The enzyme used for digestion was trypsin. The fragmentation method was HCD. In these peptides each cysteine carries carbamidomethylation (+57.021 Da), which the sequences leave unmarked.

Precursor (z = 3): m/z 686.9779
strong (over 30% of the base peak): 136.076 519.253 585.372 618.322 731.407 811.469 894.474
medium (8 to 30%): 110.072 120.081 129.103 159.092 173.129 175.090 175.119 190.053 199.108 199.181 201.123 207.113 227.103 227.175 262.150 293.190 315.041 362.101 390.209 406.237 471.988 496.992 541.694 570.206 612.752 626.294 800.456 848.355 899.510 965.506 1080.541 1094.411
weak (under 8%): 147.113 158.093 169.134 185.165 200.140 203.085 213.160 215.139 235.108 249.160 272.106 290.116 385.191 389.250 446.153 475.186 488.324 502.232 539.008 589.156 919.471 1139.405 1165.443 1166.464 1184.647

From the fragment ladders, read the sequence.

A neutral mass of 2057.912 Da follows from the precursor at m/z 686.9779 with charge 3+.

Reading from the C-terminal end, the y series starts at water plus a proton (19.018):
y1 175.119: +156.101 = R
y2 262.150: +87.031 = S
y3 390.209: +128.059 = Q
y4 519.253: +129.044 = E
y5 618.322: +99.069 = V
y6 731.407: +113.085 = L/I
y7 894.474: +163.067 = Y
y8 965.506: +71.032 = A
y9 1080.541: +115.035 = D
Remainder from the last y ion to MH+: 978.38 = an unread stretch

b-ion ladder, read starting at the N-terminus, from a single proton (1.007):
b2 203.085: +202.078 = a mass that would fit A + M, or D + S, or T + T
b3 290.116: +87.031 = S
b(n) 848.355: +558.239 = an unread stretch
b(n) 1094.411: +246.056 = a mass that would fit D + M
b(n) 1165.443: +71.032 = A

b 848.355 plus y 1080.541 differs from the neutral mass plus two protons by 131.03 = M

So far the sequence reads <gap 202.078>S<gap 558.239>MDAYLVEQSR, with masses in place of the unread parts. Mass does not tell L from I, so L stands for either.

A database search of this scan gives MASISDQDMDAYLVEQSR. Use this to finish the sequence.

MA accounts for the 202.078 gap (calc. 202.078).
ISDQD accounts for the 558.239 gap (calc. 558.229).
Peptide mass: 2057.903 Da (calculated).

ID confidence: confident
Peak identities: immonium Y at 136.08, y1-NH3 at 158.09, int SI-CO at 173.13, a2 at 175.09, y1 at 175.12, int LV-CO at 185.17, int SI at 201.12, b2 at 203.09, int AY-CO at 207.11, int LV at 213.16, int AY at 235.11, y2 at 262.15, b3-H2O at 272.11, b3 at 290.12, int DMD at 362.10, b4-H2O at 385.19, y3 at 390.21, int SDQD at 446.15, y4-NH3 at 502.23, y4 at 519.25, y5 at 618.32, y6 at 731.41, b8 at 848.36, y7 at 894.47, y8 at 965.51, y9 at 1080.54, b10 at 1094.41, b11 at 1165.44